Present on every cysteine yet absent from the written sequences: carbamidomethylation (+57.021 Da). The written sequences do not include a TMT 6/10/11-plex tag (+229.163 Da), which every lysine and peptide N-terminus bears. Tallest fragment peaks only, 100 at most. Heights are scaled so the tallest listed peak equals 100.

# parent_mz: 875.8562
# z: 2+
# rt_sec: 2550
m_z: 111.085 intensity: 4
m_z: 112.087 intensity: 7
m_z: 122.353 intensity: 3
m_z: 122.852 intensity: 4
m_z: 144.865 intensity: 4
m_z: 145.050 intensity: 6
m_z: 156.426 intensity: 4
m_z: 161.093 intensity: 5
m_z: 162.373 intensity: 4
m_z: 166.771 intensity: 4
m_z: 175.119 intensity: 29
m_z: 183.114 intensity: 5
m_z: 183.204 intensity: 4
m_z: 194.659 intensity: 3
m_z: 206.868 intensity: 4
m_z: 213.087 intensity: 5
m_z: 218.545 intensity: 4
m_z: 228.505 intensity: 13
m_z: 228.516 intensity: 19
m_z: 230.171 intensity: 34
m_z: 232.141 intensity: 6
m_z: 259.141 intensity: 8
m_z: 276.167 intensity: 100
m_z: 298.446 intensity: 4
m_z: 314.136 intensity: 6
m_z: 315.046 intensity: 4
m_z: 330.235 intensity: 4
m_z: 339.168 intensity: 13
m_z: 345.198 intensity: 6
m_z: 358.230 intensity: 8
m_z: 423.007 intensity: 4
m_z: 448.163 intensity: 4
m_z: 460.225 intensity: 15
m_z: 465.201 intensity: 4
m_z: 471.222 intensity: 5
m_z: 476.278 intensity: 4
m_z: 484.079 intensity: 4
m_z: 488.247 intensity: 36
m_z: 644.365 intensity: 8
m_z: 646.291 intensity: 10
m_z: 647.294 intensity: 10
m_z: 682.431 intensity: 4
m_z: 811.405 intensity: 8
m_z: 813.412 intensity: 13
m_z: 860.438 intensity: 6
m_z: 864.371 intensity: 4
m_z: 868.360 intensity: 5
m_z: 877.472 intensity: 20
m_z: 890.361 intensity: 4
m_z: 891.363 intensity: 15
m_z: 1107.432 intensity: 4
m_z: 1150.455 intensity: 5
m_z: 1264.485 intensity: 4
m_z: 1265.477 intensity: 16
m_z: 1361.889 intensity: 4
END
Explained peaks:
mz,ion
175.119,y1 +R
276.167,y2 +T
488.247,y4 +PD
345.198,b1 +D
460.225,b2 +D
646.291,b4 +AD
890.361,b6 +ED
259.141,y2-NH3
471.222,y4-NH3
314.136,internal PDT
112.087,immonium R-NH3
230.171,cleaved tag
Proposed peptides:
  DDADEDEEDPDTR (very strong, 99%)
Molecular formula: C65[13C]4H104N17[15N]O35; Calculated mass: 1749.7016 Da; Precursor error: -2.1 ppm; Intensity explained: 48%; Bond coverage: 7 of 12; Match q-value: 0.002; Order taken from the database: A3-D4, E5-D6, E7-D9, P10-D11

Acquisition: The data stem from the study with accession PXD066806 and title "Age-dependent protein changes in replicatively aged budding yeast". The sample under study is from Saccharomyces cerevisiae. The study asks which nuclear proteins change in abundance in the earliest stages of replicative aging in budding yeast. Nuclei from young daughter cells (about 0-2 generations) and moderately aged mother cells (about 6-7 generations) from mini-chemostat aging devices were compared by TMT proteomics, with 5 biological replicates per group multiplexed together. Experimental condition: strain: BY4743 (diploid); material: isolated nuclei. Protease used: trypsin. Instrument: Q Exactive.